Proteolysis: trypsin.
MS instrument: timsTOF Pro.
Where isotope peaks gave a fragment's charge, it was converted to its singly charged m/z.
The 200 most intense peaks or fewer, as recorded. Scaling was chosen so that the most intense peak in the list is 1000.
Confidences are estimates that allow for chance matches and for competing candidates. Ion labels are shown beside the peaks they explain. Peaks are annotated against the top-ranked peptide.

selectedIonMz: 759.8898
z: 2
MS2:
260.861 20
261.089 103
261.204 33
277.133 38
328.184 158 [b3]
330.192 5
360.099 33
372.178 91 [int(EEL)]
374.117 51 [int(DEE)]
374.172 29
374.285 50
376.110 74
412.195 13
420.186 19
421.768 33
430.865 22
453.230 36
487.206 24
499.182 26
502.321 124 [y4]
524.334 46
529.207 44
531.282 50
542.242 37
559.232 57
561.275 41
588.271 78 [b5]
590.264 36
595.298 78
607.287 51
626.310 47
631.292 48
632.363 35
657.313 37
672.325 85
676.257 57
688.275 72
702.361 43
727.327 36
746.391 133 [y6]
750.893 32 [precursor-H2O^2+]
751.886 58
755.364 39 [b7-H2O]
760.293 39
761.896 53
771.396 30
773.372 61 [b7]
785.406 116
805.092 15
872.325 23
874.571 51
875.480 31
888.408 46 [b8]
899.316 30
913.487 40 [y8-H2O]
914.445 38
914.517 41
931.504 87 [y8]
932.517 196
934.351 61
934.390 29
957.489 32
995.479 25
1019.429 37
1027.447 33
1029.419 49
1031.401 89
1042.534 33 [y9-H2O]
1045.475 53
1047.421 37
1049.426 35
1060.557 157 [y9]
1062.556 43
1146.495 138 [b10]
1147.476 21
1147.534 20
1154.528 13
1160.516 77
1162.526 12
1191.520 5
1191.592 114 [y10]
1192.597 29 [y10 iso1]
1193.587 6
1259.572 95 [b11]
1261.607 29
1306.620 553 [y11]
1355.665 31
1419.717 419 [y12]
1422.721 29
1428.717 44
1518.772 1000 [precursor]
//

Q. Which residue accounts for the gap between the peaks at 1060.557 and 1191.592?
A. Gap 131.035: methionine (M), residue mass 131.040.

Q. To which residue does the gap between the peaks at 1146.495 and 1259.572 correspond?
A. They sit 113.077 apart, and that matches leucine or isoleucine (L/I) (residue mass 113.084).

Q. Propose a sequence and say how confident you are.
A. VLDMEGKDEELIK [0.99]